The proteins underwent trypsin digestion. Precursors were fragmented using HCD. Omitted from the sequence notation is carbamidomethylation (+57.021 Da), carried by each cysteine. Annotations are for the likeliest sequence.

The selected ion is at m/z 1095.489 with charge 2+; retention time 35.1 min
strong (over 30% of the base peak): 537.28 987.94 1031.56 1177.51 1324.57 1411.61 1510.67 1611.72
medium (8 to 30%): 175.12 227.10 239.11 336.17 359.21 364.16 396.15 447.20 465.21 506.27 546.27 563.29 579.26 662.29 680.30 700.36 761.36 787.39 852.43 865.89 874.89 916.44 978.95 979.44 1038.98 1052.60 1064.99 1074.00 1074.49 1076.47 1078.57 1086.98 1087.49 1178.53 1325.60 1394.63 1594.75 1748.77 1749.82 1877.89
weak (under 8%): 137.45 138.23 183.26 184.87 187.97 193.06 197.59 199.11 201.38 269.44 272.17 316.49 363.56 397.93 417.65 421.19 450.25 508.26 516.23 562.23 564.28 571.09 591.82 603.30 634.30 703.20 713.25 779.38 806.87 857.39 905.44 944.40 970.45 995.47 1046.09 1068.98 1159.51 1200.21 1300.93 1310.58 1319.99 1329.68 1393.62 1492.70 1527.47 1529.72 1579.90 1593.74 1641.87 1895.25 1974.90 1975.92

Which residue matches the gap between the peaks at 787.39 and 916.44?
Peak-to-peak difference 129.05; matches glutamate (E), residue mass 129.04.

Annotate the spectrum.
y1 +R 175.12
y2 +P 272.17
y3 +S 359.21
y4 +F 506.27
y5 +G 563.29
y6 +H 700.36
y7 +S 787.39
y8 +E 916.44
y9 +C 1076.47
y10 +T 1177.51
y11 +F 1324.57
y12 +S 1411.61
y13 +V 1510.67
y14 +T 1611.72
y15 +H 1748.77
y15(2+) 874.89
y17 +PE 1974.90
y17(2+) 987.94
b5 579.26
b6 +T 680.30
b7 +V 779.38
y5-NH3 546.27
y10-H2O 1159.51
y15-H2O(2+) 865.89
y17-H2O(2+) 978.95
y17-NH3(2+) 979.44
b6-H2O 662.29
b7-H2O 761.36
b9-H2O 995.47
precursor-NH3(2+) 1086.98
internal-TP 199.11
internal-PE 227.10
internal-HT 239.11
internal-PEH 364.16
internal-TPEH 465.21

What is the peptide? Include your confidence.
[Carbamyl]-ATPEHTVSFTCESHGFSPR, high

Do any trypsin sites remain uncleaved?
Missed sites: 0.